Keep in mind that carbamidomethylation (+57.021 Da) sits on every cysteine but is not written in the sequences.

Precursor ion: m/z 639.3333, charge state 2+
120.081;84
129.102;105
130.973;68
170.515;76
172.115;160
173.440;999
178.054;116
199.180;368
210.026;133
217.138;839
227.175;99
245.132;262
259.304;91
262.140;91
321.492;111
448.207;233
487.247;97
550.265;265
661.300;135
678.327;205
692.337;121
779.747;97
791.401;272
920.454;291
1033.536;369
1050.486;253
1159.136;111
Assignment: MILEIQSMQGK (secure, 99%)
PTMs: none
Chemical formula: C54H96N14O17S2
Theoretical neutral mass: 1276.6519 Da
Mass error: +0.1 ppm
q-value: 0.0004
Species: Mus musculus
Peaks accounted for: 550.265: y(5), 678.327: y(6), 791.401: y(7), 920.454: y(8), 1033.536: y(9), 245.132: b(2), 129.102: y(1)-H2O, 661.300: y(6)-NH3, 217.138: a(2), 199.180: internal IL-CO, 227.175: internal IL

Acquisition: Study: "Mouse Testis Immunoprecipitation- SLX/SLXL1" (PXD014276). The biological source of the sample is Mus musculus. Cleaved with trypsin. Ions fragmented via HCD.